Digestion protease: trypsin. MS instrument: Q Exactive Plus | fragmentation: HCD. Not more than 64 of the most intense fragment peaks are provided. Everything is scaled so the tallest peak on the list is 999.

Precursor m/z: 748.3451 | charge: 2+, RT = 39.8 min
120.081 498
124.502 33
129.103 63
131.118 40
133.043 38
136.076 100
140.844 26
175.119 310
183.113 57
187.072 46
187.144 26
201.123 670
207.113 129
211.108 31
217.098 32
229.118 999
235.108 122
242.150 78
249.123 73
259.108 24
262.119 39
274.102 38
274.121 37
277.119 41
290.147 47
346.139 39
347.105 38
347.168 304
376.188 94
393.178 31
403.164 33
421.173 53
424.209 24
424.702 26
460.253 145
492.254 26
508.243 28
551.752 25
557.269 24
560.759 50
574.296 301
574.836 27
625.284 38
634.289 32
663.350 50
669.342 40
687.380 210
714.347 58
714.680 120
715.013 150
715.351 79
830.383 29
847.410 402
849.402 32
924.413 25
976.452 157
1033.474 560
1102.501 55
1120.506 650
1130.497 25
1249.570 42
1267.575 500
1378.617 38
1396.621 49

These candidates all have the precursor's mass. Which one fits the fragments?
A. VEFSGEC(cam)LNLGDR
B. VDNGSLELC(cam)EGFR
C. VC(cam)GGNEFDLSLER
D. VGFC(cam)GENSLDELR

A, namely VEFSGEC(cam)LNLGDR. Match counts for b and y ions: 17 for A, 3 for B, 2 for C and 2 for D.

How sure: high, 99%
Interpreted peaks: imm F (120.081); imm C(cam) (133.043); y1 (175.119); int. GE (187.072); a2 (201.123); int. FS-CO (207.113); b2-H2O (211.108); int. FS-H2O (217.098); b2 (229.118); int. FS (235.108); int. EF-CO (249.123); int. EF-H2O (259.108); int. SGE (274.102); int. C(cam)L (274.121); int. EF (277.119); y2 (290.147); int. GEC(cam) (347.105); y3 (347.168); b3 (376.188); int. EC(cam)L (403.164); int. EFSG (421.173); y7++ (424.209); y4 (460.253); y10-H2O++ (551.752); y5-NH3 (557.269); y10++ (560.759); y5 (574.296); y11-H2O++ (625.284); y11++ (634.289); y6 (687.380); y7-NH3 (830.383); y7 (847.410); y8 (976.452); y9 (1033.474); y10-H2O (1102.501); y10 (1120.506); y11-H2O (1249.570); y11 (1267.575); y12-H2O (1378.617); y12 (1396.621)